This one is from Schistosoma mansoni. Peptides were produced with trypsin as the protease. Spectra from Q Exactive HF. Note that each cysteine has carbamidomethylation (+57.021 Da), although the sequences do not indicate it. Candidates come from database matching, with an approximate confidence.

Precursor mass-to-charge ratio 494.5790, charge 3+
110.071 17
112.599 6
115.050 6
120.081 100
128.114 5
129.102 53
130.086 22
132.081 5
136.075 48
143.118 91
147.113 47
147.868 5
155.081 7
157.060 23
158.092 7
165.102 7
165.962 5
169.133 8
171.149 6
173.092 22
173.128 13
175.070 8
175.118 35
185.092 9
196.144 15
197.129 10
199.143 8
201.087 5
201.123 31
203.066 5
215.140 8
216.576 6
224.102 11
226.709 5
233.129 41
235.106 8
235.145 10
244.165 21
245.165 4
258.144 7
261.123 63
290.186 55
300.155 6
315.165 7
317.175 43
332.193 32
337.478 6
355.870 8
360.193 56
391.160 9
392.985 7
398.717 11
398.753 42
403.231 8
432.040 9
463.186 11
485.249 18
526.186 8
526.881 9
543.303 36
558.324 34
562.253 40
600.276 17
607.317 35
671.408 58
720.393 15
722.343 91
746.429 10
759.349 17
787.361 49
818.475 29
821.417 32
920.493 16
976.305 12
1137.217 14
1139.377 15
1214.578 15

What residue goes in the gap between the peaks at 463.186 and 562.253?
Observed difference: 99.067. Matching residue: valine (V). Residue mass: 99.068.

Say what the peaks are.
147.11 -> y1 +K | 332.19 -> y3 +GQ | 607.32 -> y5 +FQ | 722.34 -> y6 +D | 821.42 -> y7 +V | 920.49 -> y8 +V | 203.07 -> b2 +SD | 463.19 -> b4 +PY | 562.25 -> b5 +V | 129.10 -> y1-18 | 130.09 -> y1-17 | 258.14 -> y2-17 | 315.17 -> y3-17 | 175.07 -> a2 | 360.19 -> internal-PYV | 391.16 -> internal-DFQ | 558.32 -> internal-PYVVV | 120.08 -> Imm-F | 136.08 -> Imm-Y

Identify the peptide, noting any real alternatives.
SDPYVVVDFQGQK
ID confidence: firm

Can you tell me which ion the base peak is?
m/z 120.081 = Imm-F; the immonium ion of phenylalanine.

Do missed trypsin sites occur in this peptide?
None were missed.

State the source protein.
Fer-1-related (A0A5K4EP01), residues 23 to 35; it is shared, with other genes numbering 4.

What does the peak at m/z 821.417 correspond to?
m/z 821.417 is y7: the last 7 residues (VDFQGQK), charge 1+.